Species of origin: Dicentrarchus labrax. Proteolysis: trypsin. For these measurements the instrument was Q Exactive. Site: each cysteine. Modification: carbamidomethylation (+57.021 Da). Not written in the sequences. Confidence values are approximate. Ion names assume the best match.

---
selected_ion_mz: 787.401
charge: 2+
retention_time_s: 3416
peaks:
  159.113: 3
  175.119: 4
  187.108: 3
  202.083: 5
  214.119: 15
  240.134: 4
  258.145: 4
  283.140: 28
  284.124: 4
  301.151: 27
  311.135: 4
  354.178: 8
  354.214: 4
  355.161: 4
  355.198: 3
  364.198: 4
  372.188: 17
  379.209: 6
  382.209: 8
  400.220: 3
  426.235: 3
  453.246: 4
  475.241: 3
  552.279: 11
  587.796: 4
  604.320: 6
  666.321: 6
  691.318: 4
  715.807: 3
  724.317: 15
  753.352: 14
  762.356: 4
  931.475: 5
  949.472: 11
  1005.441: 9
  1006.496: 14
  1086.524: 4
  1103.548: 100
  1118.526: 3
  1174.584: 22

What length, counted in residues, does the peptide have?
It has 16 residues.

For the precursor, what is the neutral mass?
The value is 1572.787 Da, the product of (m/z − 1.00728) and 2.

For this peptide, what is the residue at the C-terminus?
It is arginine (R).

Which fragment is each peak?
internal SV-CO 159.113; y1 175.119; internal SV 187.108; internal NS 202.083; b2 214.119; b3-H2O 283.140; b3-NH3 284.124; b3 301.151; internal SVAP 355.198; internal NSVA 372.188; y3 379.209; b4-H2O 382.209; b4 400.220; b5-H2O 453.246; y9++ 475.241; y11++ 552.279; y12++ 587.796; y6 666.321; y7 753.352; y9 949.472; y10 1006.496; y11-NH3 1086.524; y11 1103.548; y12 1174.584

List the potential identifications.
1. VNSVAPGPVSGTEGFR (99%)
Probable co-eluting peptide: LSGAQINEAGCDLAR (2+, m/z 787.88): b3 258.145; y6 691.318; y7 762.356; y9 1005.441; y10 1118.526